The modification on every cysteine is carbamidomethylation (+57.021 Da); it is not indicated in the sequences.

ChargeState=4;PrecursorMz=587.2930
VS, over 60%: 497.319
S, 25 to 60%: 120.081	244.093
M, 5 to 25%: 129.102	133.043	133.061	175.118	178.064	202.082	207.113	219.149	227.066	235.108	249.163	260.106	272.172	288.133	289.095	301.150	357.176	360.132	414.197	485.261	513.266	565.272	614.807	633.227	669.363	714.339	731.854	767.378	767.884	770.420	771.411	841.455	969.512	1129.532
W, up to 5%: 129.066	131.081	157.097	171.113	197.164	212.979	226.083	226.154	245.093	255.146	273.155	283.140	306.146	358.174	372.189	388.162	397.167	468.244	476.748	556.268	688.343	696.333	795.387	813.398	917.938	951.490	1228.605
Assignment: DQIGVSGGVASFVCQATGDPKPR
Est. probability: 99%
Modified residues: only the fixed ones
Mass error: -0.2 ppm
Bond coverage: 17 of 22
What each peak is: 120.081: immonium F | 129.102: int(GV-CO) | 133.043: immonium C(cam) | 157.097: int(GV) | 171.113: int(IG) | 175.118: y1+ | 202.082: int(SGG) | 207.113: int(SF-CO) | 226.083: b2-H2O+ | 226.154: int(PK) | 227.066: b2-NH3+ | 235.108: int(SF) | 244.093: b2+ | 249.163: y4++ | 255.146: y2-NH3+ | 260.106: int(VC) | 272.172: y2+ | 283.140: int(QAT-H2O) | 288.133: int(ASF-H2O) | 289.095: int(CQ) | 301.150: int(QAT) | 306.146: int(ASF) | 357.176: b3+ | 358.174: int(QATG) | 360.132: int(CQA) | 388.162: int(VCQ) | 397.167: b4-NH3+ | 414.197: b4+ | 476.748: y9-NH3++ | 485.261: y9++ | 497.319: y4+ | 513.266: b5+ | 556.268: y10-H2O++ | 565.272: y10++ | 614.807: y11++ | 669.363: y6+ | 688.343: y12++ | 696.333: b8-H2O+ | 714.339: b8+ | 731.854: y13++ | 767.378: y14++ | 767.884: y14++ isotope | 770.420: y7+ | 795.387: b9-H2O+ | 813.398: b9+ | 841.455: y8+ | 951.490: y9-H2O+ | 969.512: y9+ | 1129.532: y10+ | 1228.605: y11+

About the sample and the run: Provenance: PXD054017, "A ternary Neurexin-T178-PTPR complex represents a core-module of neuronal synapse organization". Organisms in this study: Mus musculus and Rattus norvegicus. Digestion protease: trypsin.